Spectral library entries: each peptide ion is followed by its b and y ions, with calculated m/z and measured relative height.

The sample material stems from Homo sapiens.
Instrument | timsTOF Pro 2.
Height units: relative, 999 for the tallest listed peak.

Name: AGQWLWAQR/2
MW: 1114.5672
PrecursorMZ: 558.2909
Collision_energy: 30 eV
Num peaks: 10
303.178 434 y2
374.215 490 y3
443.204 358 b4
556.288 704 b5
560.294 776 y4
673.378 999 y5
742.367 366 b6
859.457 748 y6
987.516 482 y7
1044.537 350 y8

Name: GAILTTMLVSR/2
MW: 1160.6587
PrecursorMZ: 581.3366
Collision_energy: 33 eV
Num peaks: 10
355.234 395 b4
361.219 347 y3
456.282 400 b5
474.303 435 y4
557.329 367 b6
605.344 196 y5
706.392 455 y6
807.439 999 y7
900.522 141 b9
920.523 355 y8

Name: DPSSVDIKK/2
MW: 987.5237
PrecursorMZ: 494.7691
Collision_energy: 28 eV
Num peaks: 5
300.119 786 b3
486.219 792 b5
503.319 644 y4
602.387 524 y5
776.451 999 y7

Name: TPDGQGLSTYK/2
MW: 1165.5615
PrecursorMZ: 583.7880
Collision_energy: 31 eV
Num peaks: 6
556.236 548 b6
668.361 691 y6
669.320 999 b7
756.352 676 b8
968.468 699 y9
1065.521 593 y10

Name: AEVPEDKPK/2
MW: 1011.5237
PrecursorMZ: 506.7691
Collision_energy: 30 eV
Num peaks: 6
300.155 505 b3
487.287 561 y4
616.330 999 y5
713.383 606 y6
812.451 533 y7
941.494 758 y8

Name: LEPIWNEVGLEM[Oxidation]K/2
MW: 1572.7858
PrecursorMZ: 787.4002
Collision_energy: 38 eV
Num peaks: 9
340.187 718 b3
536.275 728 y4
593.296 463 y5
692.365 999 y6
821.407 323 y7
935.450 479 y8
1121.530 921 y9
1234.614 151 y10
1331.666 494 y11

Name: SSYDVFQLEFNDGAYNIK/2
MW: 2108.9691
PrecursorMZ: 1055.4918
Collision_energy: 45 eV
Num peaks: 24
260.197 299 y2
374.240 503 y3
453.162 831 b4
537.303 299 y4
552.230 950 b5
608.340 129 y5
665.362 579 y6
699.298 858 b6
780.389 192 y7
827.357 491 b7
894.432 797 y8
940.441 892 b8
1041.500 425 y9
1069.484 737 b9
1170.543 999 y10
1216.552 202 b10
1283.627 335 y11
1330.595 126 b11
1411.685 394 y12
1445.622 148 b12
1502.643 177 b13
1558.754 260 y13
1573.681 323 b14
1657.822 90 y14

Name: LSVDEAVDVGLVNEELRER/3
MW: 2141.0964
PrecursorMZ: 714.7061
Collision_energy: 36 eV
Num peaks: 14
573.347 497 y4
607.828 663 y10^2+
615.298 468 b6
657.362 643 y11^2+
714.876 712 y12^2+
764.410 999 y13^2+
799.928 779 y14^2+
829.394 726 b8
864.450 575 y15^2+
921.963 707 y16^2+
971.497 643 y17^2+
984.500 375 b18^2+
1015.013 565 y18^2+
1313.717 507 y11

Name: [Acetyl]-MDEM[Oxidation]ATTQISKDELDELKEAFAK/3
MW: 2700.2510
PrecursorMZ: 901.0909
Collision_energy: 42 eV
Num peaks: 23
365.218 605 y3
418.128 702 b3
565.163 811 b4
565.298 545 y5
636.200 551 b5
646.840 811 y11^2+
693.393 418 y6
737.248 605 b6
806.477 472 y7
966.354 394 b8
983.012 630 y17^2+
1033.536 363 y18^2+
1050.547 642 y9
1068.987 999 b18^2+
1069.055 944 y19^2+
1079.438 533 b9
1142.573 557 y20^2+
1163.631 497 y10
1207.094 866 y21^2+
1242.562 860 b21^2+
1264.607 569 y22^2+
1409.592 848 b12
1538.635 254 b13

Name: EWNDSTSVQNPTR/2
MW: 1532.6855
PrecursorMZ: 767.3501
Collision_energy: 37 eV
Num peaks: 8
373.219 537 y3
615.321 999 y5
714.389 619 y6
801.421 482 y7
820.311 612 b7
989.501 544 y9
1104.528 822 y10
1218.571 883 y11

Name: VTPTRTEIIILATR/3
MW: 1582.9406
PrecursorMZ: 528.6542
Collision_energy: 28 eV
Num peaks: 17
201.123 83 b2
276.167 112 y2
347.204 107 y3
460.288 233 y4
555.325 24 b5
562.837 85 b10^2+
573.372 390 y5
593.369 97 y10^2+
643.893 103 y11^2+
686.456 68 y6
692.420 999 y12^2+
742.943 139 y13^2+
785.415 82 b7
799.540 61 y7
898.499 98 b8
1011.583 86 b9
1029.630 130 y9

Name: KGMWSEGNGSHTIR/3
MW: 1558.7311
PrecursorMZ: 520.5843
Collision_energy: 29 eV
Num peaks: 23
288.203 456 y2
317.164 332 b3
389.251 397 y3
421.217 649 y8^2+
474.206 335 b9^2+
485.739 864 y9^2+
503.243 722 b4
526.310 190 y4
529.255 773 y10^2+
590.276 324 b5
613.342 434 y5
622.294 449 y11^2+
670.363 722 y6
693.317 536 b13^2+
716.325 222 y13^2+
719.318 387 b6
776.340 999 b7
784.406 36 y7
841.427 339 y8
947.404 321 b9
970.470 405 y9
1034.436 707 b10
1057.502 412 y10

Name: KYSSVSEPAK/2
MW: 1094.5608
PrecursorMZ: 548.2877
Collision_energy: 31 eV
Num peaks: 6
315.203 999 y3
531.277 361 y5
630.346 580 y6
781.373 612 b7
804.410 819 y8
967.473 580 y9